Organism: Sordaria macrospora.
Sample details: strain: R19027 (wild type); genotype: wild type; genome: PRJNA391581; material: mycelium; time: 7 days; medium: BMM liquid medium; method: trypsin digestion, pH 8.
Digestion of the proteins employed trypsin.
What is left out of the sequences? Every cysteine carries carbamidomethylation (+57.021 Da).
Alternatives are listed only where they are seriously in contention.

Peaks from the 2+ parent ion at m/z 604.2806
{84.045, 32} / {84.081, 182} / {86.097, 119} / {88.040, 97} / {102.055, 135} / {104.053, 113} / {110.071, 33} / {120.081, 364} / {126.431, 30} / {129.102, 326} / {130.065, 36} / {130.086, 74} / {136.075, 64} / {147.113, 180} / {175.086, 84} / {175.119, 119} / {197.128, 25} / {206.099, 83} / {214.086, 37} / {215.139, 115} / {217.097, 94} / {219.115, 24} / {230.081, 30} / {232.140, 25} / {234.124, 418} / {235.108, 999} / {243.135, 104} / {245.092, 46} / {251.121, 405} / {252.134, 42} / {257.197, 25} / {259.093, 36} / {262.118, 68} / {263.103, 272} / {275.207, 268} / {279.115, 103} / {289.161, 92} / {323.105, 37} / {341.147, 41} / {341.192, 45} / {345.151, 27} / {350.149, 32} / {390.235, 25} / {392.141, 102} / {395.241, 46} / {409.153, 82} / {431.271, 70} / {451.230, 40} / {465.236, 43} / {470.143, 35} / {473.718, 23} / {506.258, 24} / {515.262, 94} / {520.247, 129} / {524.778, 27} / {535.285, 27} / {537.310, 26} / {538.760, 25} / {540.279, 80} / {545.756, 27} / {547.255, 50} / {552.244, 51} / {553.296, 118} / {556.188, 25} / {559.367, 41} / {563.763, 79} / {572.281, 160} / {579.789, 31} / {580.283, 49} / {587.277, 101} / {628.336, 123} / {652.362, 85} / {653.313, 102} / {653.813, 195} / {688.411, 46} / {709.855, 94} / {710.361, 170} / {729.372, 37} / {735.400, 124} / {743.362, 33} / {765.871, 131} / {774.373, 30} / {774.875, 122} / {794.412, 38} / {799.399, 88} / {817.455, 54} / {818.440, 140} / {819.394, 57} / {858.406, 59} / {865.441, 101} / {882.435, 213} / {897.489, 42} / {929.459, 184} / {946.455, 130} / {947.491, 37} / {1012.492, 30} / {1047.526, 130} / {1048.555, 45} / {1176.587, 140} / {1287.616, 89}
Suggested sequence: NFM(ox)M(ox)VYDKK, very high, 99%
Mods: oxidation on M3 and oxidation on M4
Theoretical neutral mass: 1206.5413 Da
Explained intensity: 33%
Bonds covered: 8 of 8
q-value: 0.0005
Source protein: Protein PBDC1 homolog (SMACR_08614, A0A8S8ZHK7)
Protein positions: 91-99
Organism: Sordaria macrospora
Observed mass: 1206.547 Da
Residues whose order the peaks leave open: none
Peak assignments:
- a2, 234.124
- imm F, 120.081
- y1-H2O, 129.102
- y2, 275.207
- y7-CH4SO, 882.435
- imm K-NH3, 84.081
- y1, 147.113
- parent-CH4SO++, 572.281
- y6-CH4SO, 735.400
- y4, 553.296
- imm M, 104.053
- imm D, 88.040
- y6, 799.399
- y5, 652.362
- b3, 409.153
- y1-NH3, 130.086
- b2, 262.118
- imm Y, 136.075
- y8++, 547.255
- b2-NH3, 245.092
- y4-H2O, 535.285
- b4, 556.188
- y3, 390.235
- y2-H2O, 257.197
- int(VYDK), 506.258
- y7++, 473.718
Likely also present: DFELEETEEEKKQR/3 at m/z 603.95, with y1 175.119, b2 263.103, y3 431.271, y4 559.367, y5 688.411, y6 817.455, y9 1176.587